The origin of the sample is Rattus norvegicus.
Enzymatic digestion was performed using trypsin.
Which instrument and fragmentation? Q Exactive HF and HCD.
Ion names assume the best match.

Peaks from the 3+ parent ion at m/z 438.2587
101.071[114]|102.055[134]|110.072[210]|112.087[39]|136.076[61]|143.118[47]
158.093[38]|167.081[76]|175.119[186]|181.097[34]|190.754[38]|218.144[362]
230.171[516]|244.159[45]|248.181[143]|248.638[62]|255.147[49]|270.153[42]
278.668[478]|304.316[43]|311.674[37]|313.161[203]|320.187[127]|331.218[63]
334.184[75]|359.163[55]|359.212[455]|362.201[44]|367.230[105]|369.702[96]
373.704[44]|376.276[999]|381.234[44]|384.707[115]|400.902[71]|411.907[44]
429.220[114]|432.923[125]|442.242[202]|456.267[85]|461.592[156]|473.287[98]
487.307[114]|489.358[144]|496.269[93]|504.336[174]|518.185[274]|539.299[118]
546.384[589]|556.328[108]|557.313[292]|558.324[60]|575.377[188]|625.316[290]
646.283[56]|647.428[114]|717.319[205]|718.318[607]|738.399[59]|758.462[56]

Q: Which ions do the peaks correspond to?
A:
376.28,y1
504.34,y2
575.38,y3
367.23,b1
496.27,b2
248.64,b2++
625.32,b3
313.16,b3++
738.40,b4
369.70,b4++
487.31,y2-NH3
244.16,y2-NH3++
101.07,imm Q
102.06,imm E
110.07,imm H
230.17,tag ion

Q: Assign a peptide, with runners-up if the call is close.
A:
* (tmt)-HEELAQK(tmt) - very high, 98%

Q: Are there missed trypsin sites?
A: No missed sites.